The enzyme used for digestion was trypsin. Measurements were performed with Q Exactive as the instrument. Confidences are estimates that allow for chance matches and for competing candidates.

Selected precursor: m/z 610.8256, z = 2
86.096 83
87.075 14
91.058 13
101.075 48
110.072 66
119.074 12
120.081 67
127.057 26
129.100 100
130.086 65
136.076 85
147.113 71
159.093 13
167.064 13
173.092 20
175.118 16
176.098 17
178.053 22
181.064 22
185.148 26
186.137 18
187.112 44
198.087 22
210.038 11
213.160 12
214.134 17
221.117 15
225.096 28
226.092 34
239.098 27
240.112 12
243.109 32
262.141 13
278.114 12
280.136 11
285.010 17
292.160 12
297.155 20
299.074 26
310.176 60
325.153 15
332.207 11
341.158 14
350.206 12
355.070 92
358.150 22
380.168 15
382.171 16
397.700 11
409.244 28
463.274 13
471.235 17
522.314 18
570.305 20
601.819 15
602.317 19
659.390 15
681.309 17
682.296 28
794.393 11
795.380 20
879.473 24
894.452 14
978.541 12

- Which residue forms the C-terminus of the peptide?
  It is lysine (K).

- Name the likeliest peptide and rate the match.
    QNVGYHIVYK (prob. 99%)

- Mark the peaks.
  m/z 86.096: imm. L/I
m/z 110.072: imm. H
m/z 130.086: y1-NH3
m/z 136.076: imm. Y
m/z 147.113: y1
m/z 213.160: int IV
m/z 225.096: b2-H2O
m/z 243.109: b2
m/z 310.176: y2
m/z 325.153: b3-NH3
m/z 341.158: b6-H2O++
m/z 358.150: int GYH
m/z 382.171: b4-NH3
m/z 397.700: b7-H2O++
m/z 409.244: y3
m/z 471.235: int GYHI
m/z 601.819: parent-H2O++
m/z 602.317: parent-NH3++
m/z 659.390: y5
m/z 681.309: b6-H2O
m/z 682.296: b6-NH3
m/z 794.393: b7-H2O
m/z 795.380: b7-NH3
m/z 879.473: y7
m/z 894.452: b8-NH3
m/z 978.541: y8

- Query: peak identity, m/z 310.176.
  m/z 310.176 is identified as y2, representing the last 2 residues (YK), charge 1+.